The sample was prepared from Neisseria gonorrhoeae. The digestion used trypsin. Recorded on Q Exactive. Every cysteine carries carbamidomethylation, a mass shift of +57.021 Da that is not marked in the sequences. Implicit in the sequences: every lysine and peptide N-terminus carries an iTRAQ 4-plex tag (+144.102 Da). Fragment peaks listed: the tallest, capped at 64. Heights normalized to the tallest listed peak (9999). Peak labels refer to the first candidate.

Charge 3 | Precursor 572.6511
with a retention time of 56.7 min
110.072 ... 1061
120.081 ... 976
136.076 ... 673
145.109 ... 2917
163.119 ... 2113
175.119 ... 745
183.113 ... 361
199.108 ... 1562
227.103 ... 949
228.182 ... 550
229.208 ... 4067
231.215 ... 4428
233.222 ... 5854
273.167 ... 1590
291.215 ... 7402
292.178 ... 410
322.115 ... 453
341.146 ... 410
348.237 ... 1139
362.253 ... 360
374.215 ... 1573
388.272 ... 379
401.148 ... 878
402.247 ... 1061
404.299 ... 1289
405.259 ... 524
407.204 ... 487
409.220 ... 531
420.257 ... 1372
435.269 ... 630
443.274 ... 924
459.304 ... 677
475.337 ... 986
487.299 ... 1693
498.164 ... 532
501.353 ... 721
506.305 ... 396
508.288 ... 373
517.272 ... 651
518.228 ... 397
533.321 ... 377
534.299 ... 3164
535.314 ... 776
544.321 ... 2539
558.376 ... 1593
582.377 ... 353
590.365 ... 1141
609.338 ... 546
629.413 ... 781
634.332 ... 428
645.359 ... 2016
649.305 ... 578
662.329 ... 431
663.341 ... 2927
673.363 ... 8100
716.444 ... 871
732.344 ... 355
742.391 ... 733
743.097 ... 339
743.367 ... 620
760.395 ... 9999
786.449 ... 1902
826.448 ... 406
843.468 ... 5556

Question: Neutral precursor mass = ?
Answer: The value is 1714.931 Da, the product of (m/z − 1.00728) and 3.

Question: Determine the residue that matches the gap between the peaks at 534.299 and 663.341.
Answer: A difference of 129.042 is observed; it matches glutamate (E), residue mass 129.043.

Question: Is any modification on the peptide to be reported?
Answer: Nope.

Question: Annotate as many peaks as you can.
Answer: y1 at 291.215; y2 at 420.257; y3 at 534.299; y4 at 663.341; y5 at 760.395; b1 at 273.167; b2 at 374.215; b3 at 487.299; b4 at 544.321; b5 at 673.363; b6 at 786.449; b7 at 843.468; y2-H2O at 402.247; y3-NH3 at 517.272; y5-H2O at 742.391; y5-NH3 at 743.367; b7-NH3 at 826.448; a3 at 459.304; internal PE-CO at 199.108; internal PE at 227.103; internal PEN at 341.146; cleaved tag at 145.109

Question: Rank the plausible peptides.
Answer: QTLGELGLPENEK (confidence 99%)

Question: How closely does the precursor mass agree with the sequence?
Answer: The error is -1.8 ppm, given a calculated m/z of 572.6521.

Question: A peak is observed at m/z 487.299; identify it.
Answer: Peak m/z 487.299 -> b3: the first 3 residues (QTL), charge 1+.

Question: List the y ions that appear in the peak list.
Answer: y1, y2, y3, y4 and y5.

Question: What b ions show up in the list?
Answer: b1, b2, b3, b4, b5, b6 and b7.